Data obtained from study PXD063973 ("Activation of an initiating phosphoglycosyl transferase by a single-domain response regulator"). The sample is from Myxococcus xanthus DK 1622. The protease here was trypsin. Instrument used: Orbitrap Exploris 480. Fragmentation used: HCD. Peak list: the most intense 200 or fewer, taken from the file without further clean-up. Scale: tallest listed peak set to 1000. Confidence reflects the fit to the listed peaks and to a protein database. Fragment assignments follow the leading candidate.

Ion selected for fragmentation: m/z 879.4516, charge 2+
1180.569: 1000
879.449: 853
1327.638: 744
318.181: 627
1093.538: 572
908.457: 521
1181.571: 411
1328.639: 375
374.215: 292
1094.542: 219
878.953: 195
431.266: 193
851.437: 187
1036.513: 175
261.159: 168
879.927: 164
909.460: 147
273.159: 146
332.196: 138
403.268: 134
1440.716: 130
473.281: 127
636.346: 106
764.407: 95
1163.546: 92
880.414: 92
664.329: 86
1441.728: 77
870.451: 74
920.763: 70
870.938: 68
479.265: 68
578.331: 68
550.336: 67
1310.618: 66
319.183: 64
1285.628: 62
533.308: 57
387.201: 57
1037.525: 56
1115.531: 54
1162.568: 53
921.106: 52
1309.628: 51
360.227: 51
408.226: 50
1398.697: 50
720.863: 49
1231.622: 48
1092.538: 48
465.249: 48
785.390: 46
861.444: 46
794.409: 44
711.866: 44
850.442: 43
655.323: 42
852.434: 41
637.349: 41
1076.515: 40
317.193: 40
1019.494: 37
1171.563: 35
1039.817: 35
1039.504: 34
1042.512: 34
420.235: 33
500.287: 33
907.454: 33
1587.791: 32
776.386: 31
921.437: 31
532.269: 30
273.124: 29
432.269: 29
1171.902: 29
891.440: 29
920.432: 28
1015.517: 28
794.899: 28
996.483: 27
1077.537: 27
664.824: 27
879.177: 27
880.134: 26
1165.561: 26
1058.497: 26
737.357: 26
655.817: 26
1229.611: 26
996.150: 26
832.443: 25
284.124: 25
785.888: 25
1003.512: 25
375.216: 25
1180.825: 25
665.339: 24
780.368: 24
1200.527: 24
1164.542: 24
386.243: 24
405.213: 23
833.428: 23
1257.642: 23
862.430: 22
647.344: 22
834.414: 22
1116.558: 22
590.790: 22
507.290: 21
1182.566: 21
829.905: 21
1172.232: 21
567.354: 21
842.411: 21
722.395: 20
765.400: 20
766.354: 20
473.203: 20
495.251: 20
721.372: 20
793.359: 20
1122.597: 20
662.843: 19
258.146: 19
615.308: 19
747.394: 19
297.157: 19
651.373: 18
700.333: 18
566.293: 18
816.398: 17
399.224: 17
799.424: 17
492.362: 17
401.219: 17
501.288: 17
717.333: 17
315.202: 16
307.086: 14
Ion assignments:
317.193,y3 +AAR
374.215,y4 +G
473.281,y5 +V
636.346,y6 +Y
764.407,y7 +Q
851.437,y8 +S
908.457,y9 +G
1036.513,y10 +Q
1093.538,y11 +G
1180.569,y12 +S
590.790,y12 2+
1327.638,y13 +F
664.329,y13 2+
1440.716,y14 +L
720.863,y14 2+
1587.791,y15 +F
794.409,y15 2+
829.905,y16 2+ +A
318.181,b3 +VAF
431.266,b4 +L
578.331,b5 +F
722.395,b7 +SG
850.442,b8 +Q
907.454,b9 +G
1285.628,b12 +SQY
834.414,y8-NH3
891.440,y9-NH3
1019.494,y10-NH3
1076.515,y11-NH3
1162.568,y12-H2O
1163.546,y12-NH3
1309.628,y13-H2O
1310.618,y13-NH3
655.323,y13-H2O 2+
655.817,y13-NH3 2+
711.866,y14-H2O 2+
785.390,y15-H2O 2+
647.344,b6-H2O
832.443,b8-H2O
833.428,b8-NH3
403.268,a4
550.336,a5
870.451,parent-H2O 2+
870.938,parent-NH3 2+
879.449,parent 2+
261.159,FL internal
332.196,AFL internal
405.213,LFSG internal
408.226,FLF internal
479.265,AFLF internal
319.183,b3 isotope
375.216,y4 isotope
432.269,b4 isotope
637.349,y6 isotope
785.888,y15-H2O 2+ isotope
852.434,y8 isotope
909.460,y9 isotope
1037.525,y10 isotope
1094.542,y11 isotope
1164.542,y12-NH3 isotope
1181.571,y12 isotope
1182.566,y12 2nd isotope
1328.639,y13 isotope
1441.728,y14 isotope
Peptide call: VAFLFSGQGSQYVGAAR
Assignment confidence: 99%
Next best: none in contention
Monoisotopic mass: 1756.8897 Da; Precursor error: -0.6 ppm; Matched intensity: 78%; Backbone bonds with an ion: 14 of 16; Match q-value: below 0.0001; Observed mass: 1756.889 Da; Order taken from the database: A15-R17